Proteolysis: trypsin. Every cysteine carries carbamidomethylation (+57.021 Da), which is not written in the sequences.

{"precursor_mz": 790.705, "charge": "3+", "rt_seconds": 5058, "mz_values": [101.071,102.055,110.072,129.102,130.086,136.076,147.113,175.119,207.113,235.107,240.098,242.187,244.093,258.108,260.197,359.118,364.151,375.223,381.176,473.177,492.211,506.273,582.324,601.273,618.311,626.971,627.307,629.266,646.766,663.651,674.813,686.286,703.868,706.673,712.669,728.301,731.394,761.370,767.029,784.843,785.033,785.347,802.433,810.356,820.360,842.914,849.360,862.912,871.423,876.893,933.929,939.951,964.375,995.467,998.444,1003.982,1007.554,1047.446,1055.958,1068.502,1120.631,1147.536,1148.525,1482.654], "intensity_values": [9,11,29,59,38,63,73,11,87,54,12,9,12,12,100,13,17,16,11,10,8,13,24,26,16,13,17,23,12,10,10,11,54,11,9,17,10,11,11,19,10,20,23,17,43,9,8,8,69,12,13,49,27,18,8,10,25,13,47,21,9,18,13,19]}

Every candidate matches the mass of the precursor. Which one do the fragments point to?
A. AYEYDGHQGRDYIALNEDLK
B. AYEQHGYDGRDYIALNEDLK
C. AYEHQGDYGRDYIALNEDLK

Result: B, AYEQHGYDGRDYIALNEDLK.

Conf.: 0.99
Peaks accounted for: 101.07 (imm(Q)), 102.06 (imm(E)), 110.07 (imm(H)), 129.10 (y1-H2O), 130.09 (y1-NH3), 136.08 (imm(Y)), 147.11 (y1), 207.11 (a2), 235.11 (b2), 240.10 (internal-EQ-H2O), 242.19 (y2-H2O), 244.09 (internal-NE), 258.11 (internal-EQ), 260.20 (y2), 359.12 (internal-NED), 364.15 (b3), 375.22 (y3), 473.18 (internal-HGYD), 492.21 (b4), 601.27 (y5-NH3), 618.31 (y5), 629.27 (b5), 646.77 (b11++), 686.29 (b6), 703.87 (y12++), 712.67 (y18+++), 728.30 (b12++), 731.39 (y6), 761.37 (y13++), 767.03 (y19+++), 784.84 (b13++), 785.03 (precursor-NH3+++), 785.35 (b13++ 13C), 802.43 (y7), 820.36 (b14++), 842.91 (y14++), 849.36 (b7), 862.91 (y15-NH3++), 871.42 (y15++), 876.89 (b15++), 933.93 (b16++), 939.95 (y16++), 964.38 (b8), 995.47 (y17-NH3++), 998.44 (b17++), 1003.98 (y17++), 1047.45 (b18-NH3++), 1055.96 (b18++), 1068.50 (y18++)